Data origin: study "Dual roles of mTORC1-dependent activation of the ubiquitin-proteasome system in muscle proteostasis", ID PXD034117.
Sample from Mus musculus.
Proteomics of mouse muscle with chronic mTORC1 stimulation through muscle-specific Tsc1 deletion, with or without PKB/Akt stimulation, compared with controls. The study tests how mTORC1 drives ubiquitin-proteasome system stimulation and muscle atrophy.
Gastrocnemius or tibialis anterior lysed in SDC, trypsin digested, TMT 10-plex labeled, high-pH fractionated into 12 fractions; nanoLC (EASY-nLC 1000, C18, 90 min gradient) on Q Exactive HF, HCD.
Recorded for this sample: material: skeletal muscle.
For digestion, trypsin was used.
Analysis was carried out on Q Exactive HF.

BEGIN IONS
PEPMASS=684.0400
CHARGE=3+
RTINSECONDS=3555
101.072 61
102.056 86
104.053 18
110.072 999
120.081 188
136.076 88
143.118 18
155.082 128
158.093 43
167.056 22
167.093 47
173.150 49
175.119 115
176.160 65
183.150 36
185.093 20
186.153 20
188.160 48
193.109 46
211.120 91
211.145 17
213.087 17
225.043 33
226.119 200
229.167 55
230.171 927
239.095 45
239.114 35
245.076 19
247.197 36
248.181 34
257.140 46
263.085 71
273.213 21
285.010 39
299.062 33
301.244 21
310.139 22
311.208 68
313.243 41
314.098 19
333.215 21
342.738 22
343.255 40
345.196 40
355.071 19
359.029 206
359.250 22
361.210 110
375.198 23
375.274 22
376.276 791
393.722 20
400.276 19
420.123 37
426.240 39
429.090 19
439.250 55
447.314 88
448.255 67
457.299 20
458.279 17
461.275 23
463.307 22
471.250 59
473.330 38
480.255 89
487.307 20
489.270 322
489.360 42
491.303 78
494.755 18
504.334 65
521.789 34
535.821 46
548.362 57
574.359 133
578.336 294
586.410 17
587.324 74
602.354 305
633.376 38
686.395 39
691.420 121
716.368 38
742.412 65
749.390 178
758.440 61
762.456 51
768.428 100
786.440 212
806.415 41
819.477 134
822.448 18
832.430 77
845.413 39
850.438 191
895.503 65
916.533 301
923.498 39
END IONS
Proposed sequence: [TMT6plex]-MQIM[Oxidation]THFPGAISDK[TMT6plex]
Conf.: almost certain
PTMs: a TMT 6/10/11-plex tag on the N-terminus, oxidation on M4 and a TMT 6/10/11-plex tag on K14; Molecular formula: C85[13C]8H150N20[15N]2O25S2; Precursor mass error: +9.2 ppm; Matched intensity: 66%; Bonds covered: 12 of 13; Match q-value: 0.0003; From protein: D-beta-hydroxybutyrate dehydrogenase, mitochondrial (Bdh1, Q80XN0); Residues: 326-339; Protein's organism: Mus musculus; Neutral mass: 2049.098 Da; Residues whose order the peaks leave open: H6-F7
Ion assignments: [(376.276, "y1"), (491.303, "y2"), (578.336, "y3"), (691.420, "y4"), (762.456, "y5"), (819.477, "y6"), (916.533, "y7"), (361.210, "b1"), (489.270, "b2"), (602.354, "b3"), (749.390, "b4"), (850.438, "b5"), (359.250, "y1-17"), (716.368, "y11-17(2+)"), (786.440, "b5-64"), (832.430, "b5-18"), (923.498, "b6-64"), (333.215, "a1"), (461.275, "a2"), (574.359, "a3"), (822.448, "a5"), (155.082, "int(PG)"), (211.120, "int(TH-28)"), (226.119, "int(PGA)"), (239.114, "int(TH)"), (101.072, "Imm-Q"), (104.053, "Imm-M"), (110.072, "Imm-H"), (120.081, "Imm-F"), (230.171, "intact tag")]